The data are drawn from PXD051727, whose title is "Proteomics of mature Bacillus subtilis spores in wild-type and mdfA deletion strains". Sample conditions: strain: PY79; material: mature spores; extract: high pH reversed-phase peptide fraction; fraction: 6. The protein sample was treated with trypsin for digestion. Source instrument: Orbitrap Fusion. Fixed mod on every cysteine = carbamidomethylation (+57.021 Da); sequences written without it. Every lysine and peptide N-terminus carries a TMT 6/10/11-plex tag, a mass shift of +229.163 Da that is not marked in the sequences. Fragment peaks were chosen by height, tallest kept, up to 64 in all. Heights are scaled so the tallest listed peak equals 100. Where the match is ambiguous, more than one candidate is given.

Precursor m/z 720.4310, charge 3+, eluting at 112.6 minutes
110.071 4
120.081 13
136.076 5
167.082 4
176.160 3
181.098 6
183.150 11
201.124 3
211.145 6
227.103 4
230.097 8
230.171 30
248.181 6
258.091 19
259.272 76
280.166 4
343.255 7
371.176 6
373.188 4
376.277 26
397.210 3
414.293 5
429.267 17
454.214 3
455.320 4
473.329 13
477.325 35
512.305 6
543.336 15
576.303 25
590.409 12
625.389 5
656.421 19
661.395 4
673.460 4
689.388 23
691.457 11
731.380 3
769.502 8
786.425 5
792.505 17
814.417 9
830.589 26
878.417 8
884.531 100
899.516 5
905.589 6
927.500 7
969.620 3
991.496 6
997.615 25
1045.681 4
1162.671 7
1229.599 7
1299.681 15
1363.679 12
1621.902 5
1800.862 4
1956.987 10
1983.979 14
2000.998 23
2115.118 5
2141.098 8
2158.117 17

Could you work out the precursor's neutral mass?
Computed: 2158.271 Da. Method: (m/z − 1.00728) × 3.

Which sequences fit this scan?
- LAELLDIPCITTITK [99%]

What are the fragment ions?
376.277: y1
477.325: y2
590.409: y3
691.457: y4
792.505: y5
905.589: y6
1162.671: y8
343.255: b1
414.293: b2
543.336: b3
656.421: b4
769.502: b5
884.531: b6
997.615: b7
969.620: a7
371.176: int IPC
230.171: whole tag

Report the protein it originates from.
Electron transfer flavoprotein subunit beta (etfB, P94550), residues 131 to 145.

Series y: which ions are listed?
y1, y2, y3, y4, y5, y6 and y8.

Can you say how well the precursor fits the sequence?
Against the calculated m/z of 720.4302, the error is +1.1 ppm.

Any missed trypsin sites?
There are none.